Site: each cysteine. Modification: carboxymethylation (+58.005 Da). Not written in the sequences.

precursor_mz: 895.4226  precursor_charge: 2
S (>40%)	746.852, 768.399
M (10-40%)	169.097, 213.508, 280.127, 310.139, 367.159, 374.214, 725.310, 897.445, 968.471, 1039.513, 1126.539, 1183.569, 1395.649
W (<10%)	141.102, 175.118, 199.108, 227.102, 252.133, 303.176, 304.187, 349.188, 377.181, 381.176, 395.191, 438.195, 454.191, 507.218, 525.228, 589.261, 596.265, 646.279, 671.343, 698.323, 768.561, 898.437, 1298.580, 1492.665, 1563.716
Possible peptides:
1. EPAPPN(deam)GSAAEPPAEAGAR (0.99)
Modifications: deamidation on N6
Formula: C75H116N22O29
Calculated mass: 1788.8279 Da
Precursor mass error: +1.6 ppm
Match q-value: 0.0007
Taxon: Callithrix jacchus
Peak labels:
internal PA-CO: 141.10
internal PA: 169.10
y1+: 175.12
a2+: 199.11
b2+: 227.10
b3-H2O+: 280.13
y3+: 303.18
internal PPN(deam): 310.14
internal PPN(deam)G: 367.16
y4+: 374.21
b4-H2O+: 377.18
internal APPN(deam): 381.18
b4+: 395.19
internal PPN(deam)GS: 454.19
internal PPN(deam)GSA: 525.23
b6-H2O+: 589.26
b7-H2O+: 646.28
y7+: 671.34
y15++: 698.32
y16++: 746.85
y8+: 768.40
y9+: 897.45
y10+: 968.47
y11+: 1039.51
y12+: 1126.54
y13+: 1183.57
y14+: 1298.58
y15+: 1395.65
y17+: 1563.72

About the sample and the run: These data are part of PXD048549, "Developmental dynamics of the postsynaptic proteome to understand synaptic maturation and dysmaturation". Species in the dataset: Callithrix jacchus and Mus musculus. Conditions of this sample: health: normal; time: adult; extract: postsynaptic density fraction. The peptides come from proteins digested with trypsin. MS2 spectra: HCD, acquired on Q Exactive HF-X.